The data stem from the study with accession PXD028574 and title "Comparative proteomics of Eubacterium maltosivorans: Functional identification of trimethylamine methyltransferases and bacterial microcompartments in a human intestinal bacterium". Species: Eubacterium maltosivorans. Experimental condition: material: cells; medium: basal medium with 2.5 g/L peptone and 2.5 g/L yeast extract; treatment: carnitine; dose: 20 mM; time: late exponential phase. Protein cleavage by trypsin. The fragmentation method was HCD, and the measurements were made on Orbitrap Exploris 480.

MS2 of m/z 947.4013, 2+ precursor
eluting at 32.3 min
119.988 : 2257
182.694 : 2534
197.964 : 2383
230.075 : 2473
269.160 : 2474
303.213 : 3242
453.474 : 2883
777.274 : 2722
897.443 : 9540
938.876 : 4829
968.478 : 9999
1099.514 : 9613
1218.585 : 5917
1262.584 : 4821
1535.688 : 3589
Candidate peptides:
1) DNEDGTYMAGSSAYEKR - 90%
PTMs: none
Precursor mass error: +1.8 ppm
Bonds covered: 7 of 16
Precursor neutral mass: 1892.788 Da
Specificity: one end was not made by the enzyme
Fragment ions:
b_2	230.08
y_2	303.21
b_7-H2O	777.27
y_8	897.44
p-NH3^2+	938.88
y_9	968.48
y_10	1099.51
y_11	1262.58
y_14	1535.69